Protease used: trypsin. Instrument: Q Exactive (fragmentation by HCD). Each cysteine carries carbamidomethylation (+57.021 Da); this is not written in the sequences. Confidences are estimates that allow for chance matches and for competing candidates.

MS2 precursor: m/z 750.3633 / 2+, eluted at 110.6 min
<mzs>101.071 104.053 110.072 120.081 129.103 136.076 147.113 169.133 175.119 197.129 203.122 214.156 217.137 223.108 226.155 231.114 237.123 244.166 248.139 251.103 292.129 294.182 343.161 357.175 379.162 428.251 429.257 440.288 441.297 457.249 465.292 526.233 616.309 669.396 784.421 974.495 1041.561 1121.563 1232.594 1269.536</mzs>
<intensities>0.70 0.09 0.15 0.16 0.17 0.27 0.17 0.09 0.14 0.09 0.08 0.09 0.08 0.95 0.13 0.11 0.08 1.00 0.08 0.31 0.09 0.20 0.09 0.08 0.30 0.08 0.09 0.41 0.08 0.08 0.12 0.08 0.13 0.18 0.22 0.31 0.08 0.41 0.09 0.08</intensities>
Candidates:
* SYQFW[Trp->Kynurenin]DTQPVPK, probable
PTMs: oxidation to kynurenine on W5
Calculated monoisotopic mass: 1498.7092 Da
Share of listed intensity explained: 80%
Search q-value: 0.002
Measured neutral mass: 1498.712 Da
Order not shown by the fragments: S1-Y2, T7-Q8, P9-V10
Annotation:
| m/z | ion |
|---|---|
| 244.166 | y2+ |
| 223.108 | a2+ |
| 101.071 | imm. Q |
| 1121.563 | y9+ |
| 440.288 | y4+ |
| 251.103 | b2+ |
| 974.495 | y8+ |
| 379.162 | b3+ |
| 136.076 | imm. Y |
| 784.421 | y7+ |
| 294.182 | internal-PVP |
| 669.396 | y6+ |
| 147.113 | y1+ |
| 129.103 | y1-H2O+ |
| 120.081 | imm. F |
| 616.309 | y10-H2O++ |
| 226.155 | y2-H2O+ |
| 1232.594 | y10-NH3+ |
| 292.129 | internal-YQ |
| 169.133 | internal-PV-CO |
| 197.129 | internal-PV |
| 526.233 | b4+ |